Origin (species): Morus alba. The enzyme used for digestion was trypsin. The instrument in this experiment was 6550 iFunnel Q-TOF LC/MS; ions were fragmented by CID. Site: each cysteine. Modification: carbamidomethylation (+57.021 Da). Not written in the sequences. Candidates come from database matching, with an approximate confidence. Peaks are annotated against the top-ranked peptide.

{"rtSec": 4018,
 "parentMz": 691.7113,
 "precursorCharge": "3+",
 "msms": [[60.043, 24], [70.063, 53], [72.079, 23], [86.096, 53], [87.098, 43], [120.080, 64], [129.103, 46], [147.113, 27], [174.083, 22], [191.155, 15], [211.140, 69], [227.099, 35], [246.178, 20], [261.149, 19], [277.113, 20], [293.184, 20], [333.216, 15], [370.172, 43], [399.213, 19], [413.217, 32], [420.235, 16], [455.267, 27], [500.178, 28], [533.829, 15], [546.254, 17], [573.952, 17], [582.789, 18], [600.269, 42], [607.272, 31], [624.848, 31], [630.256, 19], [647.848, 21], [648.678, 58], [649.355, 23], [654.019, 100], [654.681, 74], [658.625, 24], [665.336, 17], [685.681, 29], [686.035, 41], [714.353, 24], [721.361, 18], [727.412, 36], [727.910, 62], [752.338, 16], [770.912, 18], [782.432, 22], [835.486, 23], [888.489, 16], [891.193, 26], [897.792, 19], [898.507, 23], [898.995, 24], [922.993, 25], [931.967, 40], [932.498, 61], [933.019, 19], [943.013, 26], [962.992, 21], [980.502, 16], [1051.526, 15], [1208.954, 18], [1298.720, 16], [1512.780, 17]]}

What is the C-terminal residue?
The residue is lysine (K).

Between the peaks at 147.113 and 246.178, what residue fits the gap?
Peak-to-peak difference 99.065; matches valine (V), residue mass 99.068.

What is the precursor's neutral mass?
2072.112 Da, from (m/z − 1.00728) × 3.

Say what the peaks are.
70.063 immonium P, 72.079 immonium V, 86.096 immonium L/I, 120.080 immonium F, 129.103 y1-H2O, 147.113 y1, 211.140 b2, 246.178 y2, 333.216 y3, 624.848 y11^2, 647.848 b12^2, 654.019 y18^3, 686.035 parent-NH3^3, 721.361 b13^2, 770.912 b14^2, 888.489 y16^2, 922.993 y17-H2O^2, 1051.526 b10

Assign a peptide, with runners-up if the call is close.
LPSNVLNSPEKDFVISSVK, probability 99%